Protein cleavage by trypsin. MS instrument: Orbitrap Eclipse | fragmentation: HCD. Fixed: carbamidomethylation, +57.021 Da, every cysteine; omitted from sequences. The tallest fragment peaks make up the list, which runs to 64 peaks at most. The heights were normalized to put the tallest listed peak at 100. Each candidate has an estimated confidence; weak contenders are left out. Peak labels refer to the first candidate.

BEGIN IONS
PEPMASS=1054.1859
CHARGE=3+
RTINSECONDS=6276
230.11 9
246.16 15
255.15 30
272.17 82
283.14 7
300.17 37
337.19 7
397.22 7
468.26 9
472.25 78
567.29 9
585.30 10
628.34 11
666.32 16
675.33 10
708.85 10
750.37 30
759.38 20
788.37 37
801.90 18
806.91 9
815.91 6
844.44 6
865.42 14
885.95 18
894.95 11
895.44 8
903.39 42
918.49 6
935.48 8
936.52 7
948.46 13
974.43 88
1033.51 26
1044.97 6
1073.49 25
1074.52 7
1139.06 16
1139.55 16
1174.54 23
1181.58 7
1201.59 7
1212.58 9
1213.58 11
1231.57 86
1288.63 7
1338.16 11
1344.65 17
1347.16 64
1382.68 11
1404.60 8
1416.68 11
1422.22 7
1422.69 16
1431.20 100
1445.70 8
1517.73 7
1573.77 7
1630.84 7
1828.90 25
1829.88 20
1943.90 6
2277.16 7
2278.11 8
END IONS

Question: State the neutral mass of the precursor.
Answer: The value is 3159.536 Da, the product of (m/z − 1.00728) and 3.

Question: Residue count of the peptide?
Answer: Residue count: 31.

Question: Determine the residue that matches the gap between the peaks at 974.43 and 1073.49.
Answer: The residue mass of valine (V) is 99.07, which matches the gap of 99.06.

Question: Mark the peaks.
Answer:
- y2, 246.16
- y4, 472.25
- y6, 628.34
- y7, 788.37
- y8, 903.39
- y9, 974.43
- y10, 1073.49
- y11, 1174.54
- y12, 1231.57
- y13, 1344.65
- y14, 1445.70
- y16, 1573.77
- y19, 1828.90
- y20, 1943.90
- y23 2+, 1139.06
- y24 2+, 1212.58
- y27 2+, 1347.16
- y28 2+, 1382.68
- y29 2+, 1431.20
- b2, 300.17
- b3, 397.22
- b4, 468.26
- y12-H2O, 1213.58
- y15-NH3 2+, 750.37
- y27-H2O 2+, 1338.16
- y29-NH3 2+, 1422.69
- a2, 272.17
- internal-GAT, 230.11
- internal-PAPA, 337.19
- internal-PAPATF, 585.30

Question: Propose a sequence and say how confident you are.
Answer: WLPAPATFPVHDPASGATLGTVADCGVPEAR [near certain]

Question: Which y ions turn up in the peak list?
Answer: y2, y4, y6, y7, y8, y9, y10, y11, y12, y13, y14, y16, y19, y20, y23, y24, y27, y28 and y29.

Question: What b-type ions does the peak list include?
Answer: b2, b3 and b4.

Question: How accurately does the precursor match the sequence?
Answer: Taking 1054.1889 as the calculated m/z, the error equals -2.8 ppm.

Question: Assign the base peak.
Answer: For m/z 1431.20, the assignment is y29 2+: the last 29 residues (PAPATFPVHDPASGATLGTVADCGVPEAR), charge 2+.